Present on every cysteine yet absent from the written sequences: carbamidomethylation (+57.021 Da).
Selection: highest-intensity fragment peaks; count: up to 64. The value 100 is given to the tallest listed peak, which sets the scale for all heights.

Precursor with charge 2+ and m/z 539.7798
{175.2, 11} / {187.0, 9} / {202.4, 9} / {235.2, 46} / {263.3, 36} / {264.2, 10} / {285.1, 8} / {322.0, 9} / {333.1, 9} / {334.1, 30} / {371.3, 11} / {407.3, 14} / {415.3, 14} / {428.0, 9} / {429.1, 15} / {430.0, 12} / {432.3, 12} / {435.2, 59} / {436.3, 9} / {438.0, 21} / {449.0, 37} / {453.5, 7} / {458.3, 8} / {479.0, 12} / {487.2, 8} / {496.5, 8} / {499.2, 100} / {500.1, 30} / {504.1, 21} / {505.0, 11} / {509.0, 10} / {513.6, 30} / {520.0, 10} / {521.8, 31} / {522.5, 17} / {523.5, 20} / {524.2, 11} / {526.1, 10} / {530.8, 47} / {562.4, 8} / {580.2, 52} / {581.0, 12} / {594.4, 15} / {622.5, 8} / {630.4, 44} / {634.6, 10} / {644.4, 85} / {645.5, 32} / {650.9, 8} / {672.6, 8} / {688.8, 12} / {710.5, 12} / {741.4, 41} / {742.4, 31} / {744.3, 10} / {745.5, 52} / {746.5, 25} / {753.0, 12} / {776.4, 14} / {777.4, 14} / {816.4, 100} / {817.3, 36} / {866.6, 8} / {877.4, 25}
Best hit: no reliable match

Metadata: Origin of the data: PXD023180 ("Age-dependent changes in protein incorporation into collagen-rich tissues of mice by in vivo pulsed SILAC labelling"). organism=Mus musculus. The digest was prepared with trypsin. Tandem mass spectra were obtained by CID. Fragment masses are of low resolution, good to about 0.5 m/z.